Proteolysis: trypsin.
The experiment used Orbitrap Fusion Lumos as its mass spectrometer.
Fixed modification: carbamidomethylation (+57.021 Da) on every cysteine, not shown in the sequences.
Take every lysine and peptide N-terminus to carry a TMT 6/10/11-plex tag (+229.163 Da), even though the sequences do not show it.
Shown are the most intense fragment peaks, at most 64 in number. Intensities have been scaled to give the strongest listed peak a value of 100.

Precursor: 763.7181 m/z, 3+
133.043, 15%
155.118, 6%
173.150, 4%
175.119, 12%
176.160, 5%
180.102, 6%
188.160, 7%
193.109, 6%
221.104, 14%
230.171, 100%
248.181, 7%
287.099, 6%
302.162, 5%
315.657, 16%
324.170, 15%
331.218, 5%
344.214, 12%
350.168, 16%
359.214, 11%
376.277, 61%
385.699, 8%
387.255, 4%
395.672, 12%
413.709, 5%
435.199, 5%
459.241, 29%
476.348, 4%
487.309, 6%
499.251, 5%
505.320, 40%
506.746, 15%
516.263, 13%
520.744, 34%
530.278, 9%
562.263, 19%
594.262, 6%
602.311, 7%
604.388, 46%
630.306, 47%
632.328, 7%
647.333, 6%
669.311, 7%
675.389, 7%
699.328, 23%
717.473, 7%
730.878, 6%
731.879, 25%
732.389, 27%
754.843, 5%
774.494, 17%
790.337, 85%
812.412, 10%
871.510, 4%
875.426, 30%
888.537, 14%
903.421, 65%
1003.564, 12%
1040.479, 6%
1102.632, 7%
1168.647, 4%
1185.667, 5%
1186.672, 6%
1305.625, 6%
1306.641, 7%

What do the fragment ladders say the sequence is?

The precursor sits at m/z 763.7181 with charge 3+, so the neutral mass is 2288.132 Da.

y ladder from the C-terminus, baseline water + proton = 19.018:
y1 376.277: +357.259 = K(+229.16)
y2 505.320: +129.043 = E
y3 604.388: +99.068 = V
y4 717.473: +113.085 = L/I
y5 774.494: +57.021 = G
y6 888.537: +114.043 = N
y7 1003.564: +115.027 = D
y8 1102.632: +99.068 = V
What is left from the last y ion to MH+: 1186.51 = a gap, not read here

Starting from a proton (1.007), the b series reads from the N-terminus:
b1 344.214: +343.207 = N with the terminal +229.16
b2 459.241: +115.027 = D
b3 516.263: +57.022 = G
b4 630.306: +114.043 = N
b5 790.337: +160.031 = C(+57.02)
b6 903.421: +113.084 = L/I
b7 1040.479: +137.058 = H

Given the precursor mass, the b ion at 1040.479 and the y ion at 1102.632 break bonds that are 147.04 apart: M(+15.99)

We match the spectrum to NDGNCIHM[Oxidation]VDNGIVEK, calculated mass 2288.129 Da. The mass differences alone cannot distinguish L from I.

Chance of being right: 0.99
Marked peaks:
- imm C(cam), 133.04
- tag ion, 230.17
- internal DGN, 287.10
- b1, 344.21
- y1, 376.28
- b2, 459.24
- y2-18, 487.31
- y2, 505.32
- b3, 516.26
- b7(2+), 520.74
- b8(2+), 594.26
- a4, 602.31
- y3, 604.39
- b4, 630.31
- y4, 717.47
- y5, 774.49
- b5, 790.34
- y6-17, 871.51
- a6, 875.43
- y6, 888.54
- b6, 903.42
- y7, 1003.56
- b7, 1040.48
- y8, 1102.63
- y9-64, 1185.67
- y9-64+i, 1186.67